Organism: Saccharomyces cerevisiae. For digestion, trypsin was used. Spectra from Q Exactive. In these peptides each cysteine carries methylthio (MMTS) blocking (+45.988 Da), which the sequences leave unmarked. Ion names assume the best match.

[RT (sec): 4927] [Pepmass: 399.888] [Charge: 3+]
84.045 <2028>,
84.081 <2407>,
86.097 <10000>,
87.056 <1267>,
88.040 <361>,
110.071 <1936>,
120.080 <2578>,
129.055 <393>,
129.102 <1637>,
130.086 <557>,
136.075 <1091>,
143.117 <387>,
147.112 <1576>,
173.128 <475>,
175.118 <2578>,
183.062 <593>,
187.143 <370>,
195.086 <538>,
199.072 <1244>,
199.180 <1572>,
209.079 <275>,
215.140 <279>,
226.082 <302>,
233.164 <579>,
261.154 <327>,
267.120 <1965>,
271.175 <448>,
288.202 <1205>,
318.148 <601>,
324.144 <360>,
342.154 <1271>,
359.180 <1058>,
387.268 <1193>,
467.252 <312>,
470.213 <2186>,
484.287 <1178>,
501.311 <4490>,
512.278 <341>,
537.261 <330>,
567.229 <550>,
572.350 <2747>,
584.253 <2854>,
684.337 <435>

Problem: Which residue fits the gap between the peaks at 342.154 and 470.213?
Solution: The gap equals 128.059 and corresponds to glutamine (Q), which has a residue mass of 128.059.

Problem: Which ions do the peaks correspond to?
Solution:
175.118 → y(1)
288.202 → y(2)
387.268 → y(3)
501.311 → y(4)
195.086 → b(2)
342.154 → b(3)
470.213 → b(4)
584.253 → b(5)
271.175 → y(2)-NH3
484.287 → y(4)-NH3
324.144 → b(3)-H2O
567.229 → b(5)-NH3
84.045 → imm(Q-NH3)
86.097 → imm(L/I)
87.056 → imm(N)
110.071 → imm(H)
120.080 → imm(F)

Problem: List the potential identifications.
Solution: HGFQNINVLR (99%)

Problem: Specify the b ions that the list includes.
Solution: b2, b3, b4 and b5.

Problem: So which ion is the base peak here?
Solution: The ion imm(L/I) accounts for m/z 86.097: the immonium ion of leucine or isoleucine.